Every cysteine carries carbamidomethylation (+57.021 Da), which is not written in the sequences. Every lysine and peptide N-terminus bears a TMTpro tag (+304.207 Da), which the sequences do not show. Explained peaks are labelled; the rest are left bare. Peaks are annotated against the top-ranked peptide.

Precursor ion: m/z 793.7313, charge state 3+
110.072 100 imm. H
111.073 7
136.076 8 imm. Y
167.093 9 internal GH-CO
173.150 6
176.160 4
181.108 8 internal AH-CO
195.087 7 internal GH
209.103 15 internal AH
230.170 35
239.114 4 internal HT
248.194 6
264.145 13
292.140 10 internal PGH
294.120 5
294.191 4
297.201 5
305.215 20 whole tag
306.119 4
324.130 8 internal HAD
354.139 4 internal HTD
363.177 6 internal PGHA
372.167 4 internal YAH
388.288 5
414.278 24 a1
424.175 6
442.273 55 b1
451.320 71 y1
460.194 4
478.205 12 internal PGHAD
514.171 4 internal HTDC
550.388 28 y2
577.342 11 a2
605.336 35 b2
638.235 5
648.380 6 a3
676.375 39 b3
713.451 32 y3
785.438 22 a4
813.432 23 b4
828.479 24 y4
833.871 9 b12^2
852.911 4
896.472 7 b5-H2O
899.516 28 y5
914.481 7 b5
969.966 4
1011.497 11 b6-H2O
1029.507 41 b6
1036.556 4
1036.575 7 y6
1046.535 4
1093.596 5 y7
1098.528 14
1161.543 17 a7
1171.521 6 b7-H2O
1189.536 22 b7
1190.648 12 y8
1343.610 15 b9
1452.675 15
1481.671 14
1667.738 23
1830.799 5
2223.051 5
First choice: HYAHTDCPGHADYVK
Probability correct: 99%
Not ruled out: none found
Modifications: only the fixed ones; Molecular formula: C93[13C]14H157N25[15N]4O30S; Calculated monoisotopic mass: 2378.1723 Da; Explained intensity: 79%; Bond coverage: 14 of 14; Observed mass: 2378.172 Da

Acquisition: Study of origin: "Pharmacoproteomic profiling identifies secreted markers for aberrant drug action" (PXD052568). Origin (species): Homo sapiens. Conditions of this sample: strain: HepaRG. Digestion protease: trypsin.